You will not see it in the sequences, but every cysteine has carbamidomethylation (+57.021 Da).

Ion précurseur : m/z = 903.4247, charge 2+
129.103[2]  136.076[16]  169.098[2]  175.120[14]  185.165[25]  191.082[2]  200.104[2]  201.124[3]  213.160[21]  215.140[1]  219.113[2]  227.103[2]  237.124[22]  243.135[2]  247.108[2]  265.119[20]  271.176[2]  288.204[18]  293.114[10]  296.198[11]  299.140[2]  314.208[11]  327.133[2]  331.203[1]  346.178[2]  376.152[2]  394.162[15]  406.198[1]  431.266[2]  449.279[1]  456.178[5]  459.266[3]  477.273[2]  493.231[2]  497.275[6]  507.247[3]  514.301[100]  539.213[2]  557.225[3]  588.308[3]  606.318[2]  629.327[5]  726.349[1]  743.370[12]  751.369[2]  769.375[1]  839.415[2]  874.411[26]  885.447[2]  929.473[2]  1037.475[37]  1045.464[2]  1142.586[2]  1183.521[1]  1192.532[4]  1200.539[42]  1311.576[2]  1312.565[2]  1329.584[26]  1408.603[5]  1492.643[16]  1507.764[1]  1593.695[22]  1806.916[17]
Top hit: LVTYEYYMNDPEIR
Reliability: confident
PTMs: none; Elemental formula: C82H120N18O26S; Theoretical neutral mass: 1804.8342 Da; Precursor error: +0.4 ppm; Bond coverage: 11 of 13; Source protein: protein acetyllysine N-acetyltransferase (cobB2, A0ABY3YWA5); Residues: 53-66; Taxon: Streptomyces rimosus; Order taken from the database: L1-V2, P11-E12
Annotation: 136.076: immonium Y, 175.120: y1, 185.165: a2, 201.124: int(VT), 213.160: b2, 215.140: int(EI-CO), 227.103: int(PE), 237.124: int(TY-CO), 243.135: int(EI), 247.108: int(TY-H2O), 265.119: int(TY), 271.176: y2-NH3, 288.204: y2, 293.114: int(YE), 296.198: b3-H2O, 299.140: int(YY-CO), 314.208: b3, 327.133: int(YY), 376.152: int(TYE-H2O), 394.162: int(TYE), 449.279: a4, 456.178: int(YEY), 459.266: b4-H2O, 477.273: b4, 493.231: int(VTYE), 497.275: y4-NH3, 514.301: y4, 557.225: int(TYEY), 588.308: b5-H2O, 606.318: b5, 629.327: y5, 726.349: y6-NH3, 743.370: y6, 751.369: b6-H2O, 769.375: b6, 874.411: y7, 1037.475: y8, 1045.464: b8-H2O, 1183.521: y9-NH3, 1200.539: y9, 1311.576: y10-H2O, 1312.565: y10-NH3, 1329.584: y10, 1492.643: y11, 1593.695: y12

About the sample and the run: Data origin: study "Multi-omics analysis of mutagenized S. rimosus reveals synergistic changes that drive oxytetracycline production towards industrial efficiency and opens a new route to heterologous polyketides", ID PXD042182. The sample is from Streptomyces rimosus subsp. rimosus. Sample details: material: cells. Enzymatic digestion was performed using trypsin. Instrument = Q Exactive HF. Where isotope peaks gave a fragment's charge, it was converted to its singly charged m/z.